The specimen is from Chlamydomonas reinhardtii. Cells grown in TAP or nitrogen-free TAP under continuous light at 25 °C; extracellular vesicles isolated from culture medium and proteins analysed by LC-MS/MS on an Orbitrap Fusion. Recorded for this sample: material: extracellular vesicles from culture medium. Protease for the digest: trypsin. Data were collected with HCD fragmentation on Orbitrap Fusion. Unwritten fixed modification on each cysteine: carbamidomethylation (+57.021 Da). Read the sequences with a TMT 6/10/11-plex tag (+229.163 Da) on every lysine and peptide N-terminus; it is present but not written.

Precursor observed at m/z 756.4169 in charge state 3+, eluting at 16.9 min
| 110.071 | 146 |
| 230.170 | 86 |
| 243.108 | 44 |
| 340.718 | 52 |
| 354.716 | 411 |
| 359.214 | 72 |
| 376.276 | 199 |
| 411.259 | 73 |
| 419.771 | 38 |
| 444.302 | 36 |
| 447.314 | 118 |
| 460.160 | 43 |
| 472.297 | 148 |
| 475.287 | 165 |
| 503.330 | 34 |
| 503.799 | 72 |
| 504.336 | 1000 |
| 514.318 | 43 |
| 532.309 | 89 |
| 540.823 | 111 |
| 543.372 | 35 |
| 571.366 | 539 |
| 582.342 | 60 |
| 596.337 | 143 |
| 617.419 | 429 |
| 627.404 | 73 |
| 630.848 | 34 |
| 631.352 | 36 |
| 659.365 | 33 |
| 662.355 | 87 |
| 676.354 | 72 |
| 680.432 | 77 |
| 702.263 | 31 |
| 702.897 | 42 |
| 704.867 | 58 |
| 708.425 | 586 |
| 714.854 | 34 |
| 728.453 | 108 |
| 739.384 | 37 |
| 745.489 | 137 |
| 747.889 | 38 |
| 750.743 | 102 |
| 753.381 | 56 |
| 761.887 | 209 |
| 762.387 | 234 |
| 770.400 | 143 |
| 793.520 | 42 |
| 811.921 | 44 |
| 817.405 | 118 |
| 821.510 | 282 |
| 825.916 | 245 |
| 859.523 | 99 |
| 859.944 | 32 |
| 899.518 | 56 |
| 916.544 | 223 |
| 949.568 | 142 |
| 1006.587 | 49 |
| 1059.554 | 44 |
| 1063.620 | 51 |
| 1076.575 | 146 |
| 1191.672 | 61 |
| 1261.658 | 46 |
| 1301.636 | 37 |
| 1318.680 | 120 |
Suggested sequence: EIVHIQGGQCGNQIGAK (almost certain, 99%)
Mods: only the fixed ones
Chemical formula: C91[13C]8H165N27[15N]2O29S
Theoretical neutral mass: 2266.2258 Da
Mass error: +1.4 ppm
Matched intensity: 86%
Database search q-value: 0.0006
Protein's organism: Chlamydomonas reinhardtii
Observed mass: 2266.229 Da
Order not fixed by the main ion series: none
Ions assigned: {"110.071": "imm. H", "230.170": "whole tag", "243.108": "NQ internal", "354.716": "b4²⁺", "359.214": "b1", "376.276": "y1", "411.259": "b5²⁺", "444.302": "a2", "447.314": "y2", "460.160": "QCGN internal", "472.297": "b2", "475.287": "b6²⁺", "503.799": "b7²⁺", "504.336": "y3", "532.309": "b8²⁺", "543.372": "a3", "571.366": "b3", "596.337": "b9²⁺", "617.419": "y4", "676.354": "b10²⁺", "680.432": "a4", "704.867": "b11²⁺", "708.425": "b4", "728.453": "y5-NH3", "750.743": "p-NH3³⁺", "753.381": "b12-NH3²⁺", "761.887": "b12²⁺", "762.387": "b12²⁺ iso1", "793.520": "a5", "817.405": "b13-NH3²⁺", "821.510": "b5", "825.916": "b13²⁺", "859.523": "y6", "899.518": "y7-NH3", "916.544": "y7", "949.568": "b6", "1006.587": "b7", "1059.554": "y8-NH3", "1063.620": "b8", "1076.575": "y8", "1191.672": "b9", "1261.658": "y10", "1318.680": "y11"}